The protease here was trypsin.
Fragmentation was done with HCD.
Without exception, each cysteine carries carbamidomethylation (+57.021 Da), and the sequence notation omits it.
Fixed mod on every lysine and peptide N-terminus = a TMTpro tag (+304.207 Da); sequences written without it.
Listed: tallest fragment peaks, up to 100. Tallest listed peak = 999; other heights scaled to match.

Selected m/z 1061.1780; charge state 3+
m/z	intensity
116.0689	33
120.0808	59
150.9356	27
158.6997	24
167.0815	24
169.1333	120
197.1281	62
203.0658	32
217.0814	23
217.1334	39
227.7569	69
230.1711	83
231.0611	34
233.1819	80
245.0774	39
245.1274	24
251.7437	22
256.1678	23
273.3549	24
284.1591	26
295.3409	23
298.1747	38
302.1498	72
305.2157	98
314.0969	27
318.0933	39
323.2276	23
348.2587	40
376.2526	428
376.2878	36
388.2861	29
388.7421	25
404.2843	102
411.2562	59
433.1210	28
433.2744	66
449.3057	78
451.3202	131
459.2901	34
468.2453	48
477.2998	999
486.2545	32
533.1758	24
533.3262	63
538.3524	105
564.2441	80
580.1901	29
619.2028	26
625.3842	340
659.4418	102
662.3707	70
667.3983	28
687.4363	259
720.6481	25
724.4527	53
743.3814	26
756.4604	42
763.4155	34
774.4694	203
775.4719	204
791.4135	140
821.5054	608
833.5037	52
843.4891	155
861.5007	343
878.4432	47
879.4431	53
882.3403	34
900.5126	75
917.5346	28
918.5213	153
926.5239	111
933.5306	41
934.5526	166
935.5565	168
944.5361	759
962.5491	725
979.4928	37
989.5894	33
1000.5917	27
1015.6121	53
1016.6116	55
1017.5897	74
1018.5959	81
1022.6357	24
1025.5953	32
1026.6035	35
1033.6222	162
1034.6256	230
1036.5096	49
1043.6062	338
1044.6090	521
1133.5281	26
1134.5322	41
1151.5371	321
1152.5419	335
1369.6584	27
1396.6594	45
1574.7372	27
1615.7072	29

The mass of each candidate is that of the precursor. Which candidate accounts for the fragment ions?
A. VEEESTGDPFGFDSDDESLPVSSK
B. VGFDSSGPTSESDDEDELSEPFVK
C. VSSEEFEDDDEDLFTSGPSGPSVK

Choice A (VEEESTGDPFGFDSDDESLPVSSK). Matches among the b and y ions: 15 for A, 2 for B and 2 for C.

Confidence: very high
Matched peaks: 821.5054 (y5), 625.3842 (y3), 1152.5419 (y19^2), 1151.5371 (b8), 791.4135 (b4), 451.3202 (y1), 538.3524 (y2), 404.2843 (b1), 305.2157 (tag ion), 564.2441 (internal PFGFD), 302.1498 (internal PFG), 662.3707 (b3), 533.3262 (b2), 411.2562 (y5^2), 120.0808 (immonium F), 724.4527 (y4), 879.4431 (b5 M+1), 1036.5096 (b7), 878.4432 (b5), 318.0933 (internal DSD), 298.1747 (internal SLP), 979.4928 (b6), 376.2878 (a1), 763.4155 (a4), 459.2901 (y6-17^2), 433.1210 (internal DSDD), 284.1591 (internal PVS), 1133.5281 (b8-18)